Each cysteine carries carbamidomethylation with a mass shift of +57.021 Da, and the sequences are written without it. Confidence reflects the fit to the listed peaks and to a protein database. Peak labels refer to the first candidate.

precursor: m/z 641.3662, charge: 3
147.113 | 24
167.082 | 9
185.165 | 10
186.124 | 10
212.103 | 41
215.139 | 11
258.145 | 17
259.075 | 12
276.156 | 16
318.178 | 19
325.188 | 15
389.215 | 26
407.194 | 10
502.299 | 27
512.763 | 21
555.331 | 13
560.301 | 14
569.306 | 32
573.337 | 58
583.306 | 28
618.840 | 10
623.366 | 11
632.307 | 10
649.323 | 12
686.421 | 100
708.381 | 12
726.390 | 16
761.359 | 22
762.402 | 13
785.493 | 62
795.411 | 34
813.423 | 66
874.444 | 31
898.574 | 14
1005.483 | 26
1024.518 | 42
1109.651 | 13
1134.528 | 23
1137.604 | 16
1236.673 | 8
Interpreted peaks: 147.113 -> y1 +K; 318.178 -> y3 +GN; 389.215 -> y4 +A; 502.299 -> y5 +L; 573.337 -> y6 +A; 686.421 -> y7 +I; 785.493 -> y8 +V; 898.574 -> y9 +I; 726.390 -> b6; 813.423 -> b7 +S; 1024.518 -> b9 +PN; 512.763 -> b9(2+); 1137.604 -> b10 +I; 569.306 -> b10(2+); 1236.673 -> b11 +V; 618.840 -> b11(2+); 708.381 -> b6-H2O; 795.411 -> b7-H2O; 560.301 -> b10-H2O(2+); 215.139 -> a2; 212.103 -> internal PN; 325.188 -> internal PNI
Candidate: ELQRQASPNIVIALAGNK, 0.99
Mods: none | Calculated monoisotopic mass: 1921.0745 Da | Precursor mass error: +1.2 ppm | Matched intensity: 70% | Cleavages seen: 10 of 17 | Organism: Mus musculus | Measured neutral mass: 1921.077 Da
Probable second peptide in the scan: DRDFLNLMEK (2+, m/z 640.82): 276.156 -> y2; 407.194 -> y3; 761.359 -> b6; 874.444 -> b7; 1005.483 -> b8; 1134.528 -> b9

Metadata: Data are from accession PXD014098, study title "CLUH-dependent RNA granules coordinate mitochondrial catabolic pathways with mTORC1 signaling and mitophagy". In terms of species, the sample is from Mus musculus. The study asks how the mRNA-binding protein CLUH organises mitochondrial metabolism in liver cells in response to nutrients. Label-free proteomics compared primary hepatocytes from liver-specific Cluh knockout mice and wild-type littermates, under basal glucose-rich medium and after 2 h of HBSS starvation. The sample: material: primary hepatocytes; genotype: liver-specific Cluh knockout. For digestion, trypsin was used. How were the spectra acquired? On Q Exactive, using HCD.